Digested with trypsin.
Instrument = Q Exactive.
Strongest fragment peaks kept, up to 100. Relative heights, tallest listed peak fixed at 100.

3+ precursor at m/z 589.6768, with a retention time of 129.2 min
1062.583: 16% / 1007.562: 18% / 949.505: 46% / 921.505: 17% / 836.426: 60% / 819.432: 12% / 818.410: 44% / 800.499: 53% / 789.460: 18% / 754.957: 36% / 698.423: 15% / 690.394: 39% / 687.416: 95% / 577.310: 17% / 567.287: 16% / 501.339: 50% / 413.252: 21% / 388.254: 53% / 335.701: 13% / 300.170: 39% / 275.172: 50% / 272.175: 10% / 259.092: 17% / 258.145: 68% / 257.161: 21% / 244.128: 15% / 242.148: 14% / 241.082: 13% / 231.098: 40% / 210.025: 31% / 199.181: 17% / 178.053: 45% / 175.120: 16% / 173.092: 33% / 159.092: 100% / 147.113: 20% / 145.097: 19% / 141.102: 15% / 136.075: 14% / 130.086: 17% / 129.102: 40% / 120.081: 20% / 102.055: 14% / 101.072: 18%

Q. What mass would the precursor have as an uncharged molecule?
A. Neutral mass = 3 × (m/z − 1.00728) = 1766.009 Da.

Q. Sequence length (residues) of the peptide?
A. It has 15 residues.

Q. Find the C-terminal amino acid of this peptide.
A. The residue is lysine (K).

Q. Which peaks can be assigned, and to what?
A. y_1 +K = 147.113, y_2 +Q = 275.172, y_3 +I = 388.254, y_4 +L = 501.339, y_5 +W = 687.416, y_6 +L = 800.499, y_12^2+ = 698.423, y_13^2+ +L = 754.957, b_2 +EE = 259.092, b_12^2+ = 690.394, y_1-18 = 129.102, y_1-17 = 130.086, y_2-18 = 257.161, y_2-17 = 258.145, y_5-17^2+ = 335.701, b_2-18 = 241.082, b_5-18 = 567.287, b_8-18 = 836.426, b_9-18 = 949.505, b_10-18 = 1062.583, a_1 = 102.055, a_2 = 231.098, internal AT-28 = 145.097, internal AT = 173.092, internal IQ = 242.148, internal LW-28 = 272.175, internal LW = 300.170, internal LLW = 413.252, Q immonium = 101.072, W immonium = 159.092

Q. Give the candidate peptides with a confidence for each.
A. EELGRPATLLWLIQK
Probability correct: 0.99

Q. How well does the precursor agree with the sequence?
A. The m/z should be 589.6770 in theory, so the error is -0.3 ppm.

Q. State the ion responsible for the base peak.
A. The identity of the m/z 159.092 peak is W immonium: the immonium ion of tryptophan.

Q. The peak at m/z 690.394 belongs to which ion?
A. The m/z 690.394 peak is b_12^2+, meaning the first 12 residues (EELGRPATLLWL), charge 2+.

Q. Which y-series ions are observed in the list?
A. y1, y2, y3, y4, y5, y6, y12 and y13.